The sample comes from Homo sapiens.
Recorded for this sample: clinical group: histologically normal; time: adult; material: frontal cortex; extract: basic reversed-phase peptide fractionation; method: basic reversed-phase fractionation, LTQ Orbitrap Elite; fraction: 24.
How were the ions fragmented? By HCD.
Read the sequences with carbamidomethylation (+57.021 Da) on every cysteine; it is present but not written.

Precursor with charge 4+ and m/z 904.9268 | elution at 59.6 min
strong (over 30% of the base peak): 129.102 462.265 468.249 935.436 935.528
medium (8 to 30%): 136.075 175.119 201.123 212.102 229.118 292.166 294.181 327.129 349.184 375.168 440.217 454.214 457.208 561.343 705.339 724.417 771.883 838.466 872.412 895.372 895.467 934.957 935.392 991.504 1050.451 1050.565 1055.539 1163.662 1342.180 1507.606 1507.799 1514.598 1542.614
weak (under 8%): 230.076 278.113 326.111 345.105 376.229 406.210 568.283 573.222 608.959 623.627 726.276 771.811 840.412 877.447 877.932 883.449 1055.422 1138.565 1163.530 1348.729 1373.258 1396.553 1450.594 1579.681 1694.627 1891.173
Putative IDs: {"GGYKPSDEHKTDLNPDNLQGGDDLDPNYVLSSR": "probable"}
Modified residues: none; Calculated mass: 3615.6714 Da; Explained intensity: 19%; Bond coverage: 8 of 32; Protein: Creatine kinase B-type (CKB, P12277); Species: Homo sapiens; Measured neutral mass: 3615.678 Da
Peak annotations: y8^2 468.249 | y4 462.265 | y5 561.343 | y1 175.119 | y3 349.184 | imm. Y 136.075 | b3 278.113 | b4 406.210 | b17^3 623.627